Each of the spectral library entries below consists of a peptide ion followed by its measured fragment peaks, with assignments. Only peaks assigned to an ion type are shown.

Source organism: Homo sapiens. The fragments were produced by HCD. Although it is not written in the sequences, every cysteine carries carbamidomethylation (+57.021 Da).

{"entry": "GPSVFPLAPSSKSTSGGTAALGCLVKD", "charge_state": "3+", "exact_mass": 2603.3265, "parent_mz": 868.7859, "x": [120.081, 127.087, 133.043, 155.081, 224.103, 230.114, 242.113, 244.129, 262.140, 266.150, 282.181, 284.161, 313.186, 323.171, 331.142, 341.180, 358.211, 361.209, 373.187, 400.219, 429.251, 430.208, 460.256, 470.240, 488.253, 675.328, 691.344, 804.424, 875.465, 909.449, 918.464, 946.497, 953.986, 1059.050, 1104.554, 1132.566, 1161.592, 1248.631, 1349.665, 1436.703, 1835.922, 1836.919], "height": [702, 635, 112, 740, 999, 197, 752, 317, 722, 254, 637, 119, 514, 736, 314, 224, 145, 171, 218, 350, 196, 137, 333, 427, 146, 105, 388, 205, 201, 101, 483, 134, 175, 327, 146, 145, 143, 140, 128, 248, 129, 159], "label": ["imm. F", "a2", "imm. C(cam)", "b2", "b3-H2O", "internal GTA", "b3", "y2-H2O", "y2", "internal PSV-H2O", "internal PLA", "internal PSV", "a4", "b4-H2O", "internal LGC", "b4", "internal FPL", "y3", "internal CLV", "internal PSSK", "internal FPLA", "internal GCLV", "a5", "b5-H2O", "b5", "y14 2+", "y6", "y7", "y8", "y19-H2O 2+", "y19 2+", "y9", "y20 2+", "y22 2+", "y11", "y23 2+", "y12", "y13", "y14", "y15", "y19", "y19 iso1"]}
Chance of being right: 99%

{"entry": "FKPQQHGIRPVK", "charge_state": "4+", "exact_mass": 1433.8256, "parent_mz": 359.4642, "x": [110.072, 120.081, 129.103, 130.087, 147.113, 198.124, 226.119, 259.144, 276.171, 327.213, 335.224, 343.235, 354.178, 355.211, 355.460, 387.229, 403.751, 429.928, 459.272, 467.781, 499.338, 523.302, 531.813, 580.338, 612.422, 652.416, 669.439, 806.503], "height": [81, 308, 999, 106, 100, 34, 90, 12, 54, 34, 50, 32, 42, 14, 11, 728, 87, 49, 148, 46, 32, 185, 81, 87, 40, 42, 157, 69], "label": ["imm. H", "imm. F", "y1-H2O", "y1-NH3", "y1", "internal PQ-CO", "internal PQ", "b2-NH3", "b2", "internal GIR", "y6 2+", "y3", "internal PQQ", "prec-NH3 4+", "prec-NH3 4+ iso1", "y10 3+", "y7 2+", "y11 3+", "y8-NH3 2+", "y8 2+", "y4", "y9-NH3 2+", "y9 2+", "y10 2+", "y5", "y6-NH3", "y6", "y7"]}
Chance of being right: 99%

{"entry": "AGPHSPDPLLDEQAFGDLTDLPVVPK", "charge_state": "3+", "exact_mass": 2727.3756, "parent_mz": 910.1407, "x": [110.072, 120.082, 129.103, 147.114, 169.135, 197.130, 200.105, 201.125, 226.156, 229.119, 240.099, 244.167, 245.077, 258.110, 296.198, 320.126, 343.235, 355.126, 358.165, 373.139, 380.177, 391.165, 436.718, 439.256, 444.172, 450.213, 486.220, 493.262, 539.358, 550.774, 615.300, 644.290, 652.441, 662.292, 670.317, 679.326, 696.361, 705.837, 714.846, 759.347, 767.474, 868.521, 872.432, 874.410, 904.467, 985.516, 1038.990, 1086.518, 1100.542, 1153.653, 1229.587, 1230.595, 1300.718, 1357.637, 1371.758], "height": [28, 163, 46, 86, 43, 92, 35, 33, 92, 36, 38, 999, 155, 40, 92, 83, 206, 30, 35, 146, 45, 35, 106, 45, 63, 154, 45, 97, 650, 219, 190, 77, 187, 271, 30, 211, 71, 98, 423, 74, 188, 362, 426, 130, 42, 430, 31, 34, 292, 736, 164, 172, 447, 108, 269], "label": ["imm. H", "imm. F", "y1-H2O", "y1", "internal PV-CO", "internal PV", "internal QA", "internal LD-CO", "y2-H2O", "internal LD", "internal EQ-H2O", "y2", "internal DE", "internal EQ", "internal PVV", "internal FGD", "y3", "internal DEQ-H2O", "internal LDE", "internal DEQ", "b8 2+", "internal AFGD", "b9 2+", "internal DPLL", "internal DEQA", "b5", "internal LDEQ", "b10 2+", "y5", "b11 2+", "b12 2+", "b7-H2O", "y6", "b7", "b13-H2O 2+", "b13 2+", "internal PLLDEQ", "b14-H2O 2+", "b14 2+", "b8", "y7", "y8", "b9", "b17 2+", "prec-NH3 3+", "b10", "b20 2+", "b21-H2O 2+", "b11", "y11", "b12", "b12 iso1", "y12", "b13", "y13"]}
Chance of being right: 99%

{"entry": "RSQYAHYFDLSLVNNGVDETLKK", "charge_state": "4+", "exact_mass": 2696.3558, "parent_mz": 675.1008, "x": [110.072, 120.082, 129.103, 130.086, 136.077, 147.114, 173.129, 185.166, 201.125, 213.161, 214.119, 229.094, 275.210, 286.115, 328.116, 346.126, 372.185, 388.294, 445.255, 453.718, 489.343, 493.762, 502.277, 527.253, 535.270, 559.302, 578.310, 584.766, 606.304, 618.389, 622.640, 641.308, 684.825, 732.361, 733.417, 741.366, 743.365, 790.902, 791.404, 822.949, 832.482, 847.923, 889.506, 906.419, 924.944, 933.455, 969.501, 986.519, 1003.543, 1053.489, 1100.564, 1117.592, 1199.628, 1216.658], "height": [129, 124, 243, 69, 197, 130, 31, 123, 91, 54, 32, 86, 101, 51, 60, 88, 359, 53, 56, 306, 123, 56, 58, 146, 65, 122, 29, 999, 299, 140, 120, 528, 838, 702, 554, 194, 294, 149, 186, 49, 144, 120, 340, 85, 49, 92, 60, 64, 195, 43, 194, 342, 58, 29], "label": ["imm. H", "imm. F", "y1-H2O", "y1-NH3", "imm. Y", "y1", "internal LS-CO", "internal LV-CO", "internal LS", "internal LV", "internal VN", "internal NN", "y2", "internal NNG", "internal DET-H2O", "internal DET", "b6 2+", "y3", "y8 2+", "b7 2+", "y4", "y9-NH3 2+", "y9 2+", "b8 2+", "b4", "y10 2+", "a5", "b9 2+", "b5", "y5", "b16 3+", "b10 2+", "b11 2+", "b12-H2O 2+", "y6", "b12 2+", "b6", "b13 2+", "b13 2+ iso1", "y15 2+", "y7", "b14 2+", "y8", "b7", "b16-NH3 2+", "b16 2+", "y17-NH3 2+", "y9-NH3", "y9", "b8", "y10-NH3", "y10", "y11-NH3", "y11"]}
Chance of being right: 99%